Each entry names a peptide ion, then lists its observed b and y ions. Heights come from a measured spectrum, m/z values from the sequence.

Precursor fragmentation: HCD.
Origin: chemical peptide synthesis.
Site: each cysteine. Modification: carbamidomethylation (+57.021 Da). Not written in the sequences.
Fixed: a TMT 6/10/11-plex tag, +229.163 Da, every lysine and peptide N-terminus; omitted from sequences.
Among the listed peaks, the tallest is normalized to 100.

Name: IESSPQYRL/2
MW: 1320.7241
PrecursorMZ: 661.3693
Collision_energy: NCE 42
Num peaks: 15
132.102 3 y1
288.203 11 y2
343.254 43 b1
451.266 8 y3
472.297 41 b2
559.329 37 b3
579.325 1 y4
595.822 11 b8^2
646.361 100 b4
676.378 17 y5
743.414 2 b5
763.410 7 y6
850.442 21 y7
871.472 29 b6
979.484 29 y8

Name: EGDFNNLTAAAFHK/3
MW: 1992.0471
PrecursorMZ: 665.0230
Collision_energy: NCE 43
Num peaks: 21
257.171 35 y2^2
330.705 6 y3^2
359.213 14 b1
366.224 2 y4^2
376.276 88 y1
401.742 4 y5^2
416.234 7 b2
513.335 57 y2
531.261 100 b3
660.403 23 y3
678.330 40 b4
731.440 14 y4
792.373 67 b5
802.477 12 y5
809.397 2 b13^2
873.514 11 y6
906.415 61 b6
974.562 9 y7
1019.500 6 b7
1120.547 2 b8
1262.621 2 b10

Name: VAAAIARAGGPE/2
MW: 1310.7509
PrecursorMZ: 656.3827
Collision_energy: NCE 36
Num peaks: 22
245.113 97 y2
302.135 21 y3
329.239 100 b1
359.156 6 y4
400.276 49 b2
430.193 6 y5
441.790 28 b7^2
471.313 37 b3
477.308 6 b8^2
505.819 6 b9^2
534.330 19 b10^2
542.350 57 b4
582.856 15 b11^2
586.294 5 y6
655.434 52 b5
657.331 12 y7
726.471 18 b6
770.416 13 y8
841.453 26 y9
912.490 35 y10
983.527 93 y11
1067.652 2 b10

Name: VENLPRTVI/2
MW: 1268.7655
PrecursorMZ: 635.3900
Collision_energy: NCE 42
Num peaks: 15
132.102 5 y1
231.170 12 y2
329.239 31 b1
458.281 37 b2
469.785 28 b6^2
488.319 3 y4
520.309 9 b7^2
569.843 8 b8^2
572.324 100 b3
585.372 32 y5
685.408 78 b4
698.456 9 y6
782.461 5 b5
812.499 22 y7
941.541 19 y8

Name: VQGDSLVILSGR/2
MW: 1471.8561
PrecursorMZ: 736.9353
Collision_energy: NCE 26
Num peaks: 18
175.119 25 y1
232.140 7 y2
319.172 14 y3
329.239 99 b1
432.257 13 y4
457.297 35 b2
545.341 13 y5
629.346 100 b4
644.409 7 y6
829.462 21 b6
844.525 84 y8
928.530 37 b7
959.552 4 y9
1016.573 25 y10
1041.614 29 b8
1144.632 56 y11
1154.698 15 b9
1241.730 4 b10

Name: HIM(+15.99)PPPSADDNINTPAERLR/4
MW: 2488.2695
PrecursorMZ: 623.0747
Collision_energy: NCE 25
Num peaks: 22
240.660 4 b2^2
314.178 53 b3^2
362.704 16 b4^2
367.229 8 b1
411.231 2 b5^2
480.313 12 b2
556.948 4 y15^3
589.299 15 y16^3
592.331 5 y10^2
621.650 100 y17^3
627.349 48 b3
649.844 3 y11^2
670.662 3 y18^3
707.358 2 y12^2
708.357 1 y19^3
742.876 4 y13^2
786.392 6 y14^2
834.919 39 y15^2
874.927 1 b14^2
883.445 26 y16^2
923.454 3 b15^2
931.971 48 y17^2

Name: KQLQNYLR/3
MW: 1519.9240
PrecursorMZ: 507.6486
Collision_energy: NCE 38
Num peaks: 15
175.119 62 y1
288.203 4 y2
294.218 12 b1^2
358.247 25 b2^2
414.789 21 b3^2
451.266 4 y3
478.818 36 b4^2
535.840 100 b5^2
565.309 6 y4
587.428 2 b1
617.371 34 b6^2
673.913 15 b7^2
693.368 8 y5
806.452 4 y6
934.510 6 y7

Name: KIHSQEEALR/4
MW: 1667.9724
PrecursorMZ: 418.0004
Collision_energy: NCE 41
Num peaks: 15
175.119 79 y1
279.862 5 b3^3
288.203 17 y2
294.218 100 b1^2
308.873 11 b4^3
350.760 94 b2^2
359.240 36 y3
419.289 51 b3^2
462.805 12 b4^2
488.283 38 y4
587.428 24 b1
617.325 25 y5
700.512 3 b2
745.384 6 y6
832.416 6 y7

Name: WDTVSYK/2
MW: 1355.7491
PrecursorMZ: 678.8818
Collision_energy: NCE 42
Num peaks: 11
376.276 36 y1
416.250 25 b1
531.276 100 b2
539.339 18 y2
626.371 24 y3
632.324 32 b3
725.440 7 y4
731.393 12 b4
818.425 7 b5
826.487 6 y5
941.514 3 y6

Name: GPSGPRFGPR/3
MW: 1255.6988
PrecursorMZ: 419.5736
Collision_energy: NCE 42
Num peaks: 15
175.119 50 y1
272.172 13 y2
287.192 100 b1
329.193 38 y3
365.211 5 y6^2
384.244 4 b2
391.230 32 b6^2
393.722 6 y7^2
437.238 5 y8^2
464.764 7 b7^2
471.276 34 b3
476.262 50 y4
485.764 10 y9^2
493.274 29 b8^2
528.298 49 b4

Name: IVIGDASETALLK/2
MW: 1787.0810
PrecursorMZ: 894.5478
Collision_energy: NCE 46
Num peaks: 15
343.254 100 b1
376.276 38 y1
442.323 58 b2
489.360 17 y2
555.407 14 b3
602.444 7 y3
612.428 5 b4
673.481 5 y4
727.455 26 b5
774.529 3 y5
798.492 7 b6
885.524 5 b7
1014.567 4 b8
1115.615 2 b9
1186.652 1 b10